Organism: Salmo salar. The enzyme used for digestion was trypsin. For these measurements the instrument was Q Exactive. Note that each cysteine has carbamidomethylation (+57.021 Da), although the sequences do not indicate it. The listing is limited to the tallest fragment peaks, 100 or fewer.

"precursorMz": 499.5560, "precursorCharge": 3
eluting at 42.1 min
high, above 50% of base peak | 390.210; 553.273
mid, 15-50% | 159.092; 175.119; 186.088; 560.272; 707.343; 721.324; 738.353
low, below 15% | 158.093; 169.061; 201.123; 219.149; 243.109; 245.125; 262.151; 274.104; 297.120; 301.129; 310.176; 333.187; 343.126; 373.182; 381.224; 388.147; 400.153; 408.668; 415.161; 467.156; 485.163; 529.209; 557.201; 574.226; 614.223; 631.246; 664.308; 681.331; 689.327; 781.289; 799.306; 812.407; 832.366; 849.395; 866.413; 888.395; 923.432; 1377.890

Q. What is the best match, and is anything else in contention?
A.
- TGDNWGQGQYGASR (confidence 99%)

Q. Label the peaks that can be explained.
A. 175.119 -> y1 | 262.151 -> y2 | 333.187 -> y3 | 390.210 -> y4 | 553.273 -> y5 | 681.331 -> y6 | 738.353 -> y7 | 866.413 -> y8 | 923.432 -> y9 | 274.104 -> b3 | 388.147 -> b4 | 574.226 -> b5 | 631.246 -> b6 | 158.093 -> y1-NH3 | 245.125 -> y2-NH3 | 373.182 -> y4-NH3 | 664.308 -> y6-NH3 | 721.324 -> y7-NH3 | 557.201 -> b5-NH3 | 614.223 -> b6-NH3 | 799.306 -> b8-NH3 | 186.088 -> internal GQ | 243.109 -> internal GQG | 301.129 -> internal NW | 159.092 -> W immonium